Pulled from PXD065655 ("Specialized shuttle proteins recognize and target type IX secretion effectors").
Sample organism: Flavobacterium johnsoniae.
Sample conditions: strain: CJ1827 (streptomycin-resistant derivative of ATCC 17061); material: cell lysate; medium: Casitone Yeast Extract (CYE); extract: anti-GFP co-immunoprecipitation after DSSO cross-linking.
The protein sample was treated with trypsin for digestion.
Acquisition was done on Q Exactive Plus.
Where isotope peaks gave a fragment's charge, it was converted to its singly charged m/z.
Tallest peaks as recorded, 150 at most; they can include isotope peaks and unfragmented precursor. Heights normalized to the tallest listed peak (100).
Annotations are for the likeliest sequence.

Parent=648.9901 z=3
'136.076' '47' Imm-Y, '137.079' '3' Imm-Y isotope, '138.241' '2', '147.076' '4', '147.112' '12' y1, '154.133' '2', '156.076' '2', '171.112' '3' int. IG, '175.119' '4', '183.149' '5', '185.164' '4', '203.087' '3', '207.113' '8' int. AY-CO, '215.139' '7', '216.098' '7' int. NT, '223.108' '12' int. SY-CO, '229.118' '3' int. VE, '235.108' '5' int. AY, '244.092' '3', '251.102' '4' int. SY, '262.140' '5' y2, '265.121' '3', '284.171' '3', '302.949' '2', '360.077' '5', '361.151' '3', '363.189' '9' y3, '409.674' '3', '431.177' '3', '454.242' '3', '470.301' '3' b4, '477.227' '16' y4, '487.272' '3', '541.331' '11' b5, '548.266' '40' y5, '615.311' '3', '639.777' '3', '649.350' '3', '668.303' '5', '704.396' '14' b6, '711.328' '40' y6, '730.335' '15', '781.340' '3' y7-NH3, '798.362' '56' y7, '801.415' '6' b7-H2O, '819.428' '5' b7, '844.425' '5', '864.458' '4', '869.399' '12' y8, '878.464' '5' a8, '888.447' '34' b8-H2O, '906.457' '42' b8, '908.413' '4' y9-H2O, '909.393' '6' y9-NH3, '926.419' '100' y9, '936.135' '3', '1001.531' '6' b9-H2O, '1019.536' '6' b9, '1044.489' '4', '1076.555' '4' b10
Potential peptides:
1. KIVEAYN[Deamidated]SIGASYANTDK [very strong]
Modifications: deamidation on N7
Elemental formula: C85H133N21O31
Explained intensity: 83%
Cleavages seen: 14 of 17
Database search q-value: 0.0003
Protein: Tetratricopeptide repeat-containing protein (SAMN05444388_1117, A0A1M5T6F1)
Organism: Flavobacterium johnsoniae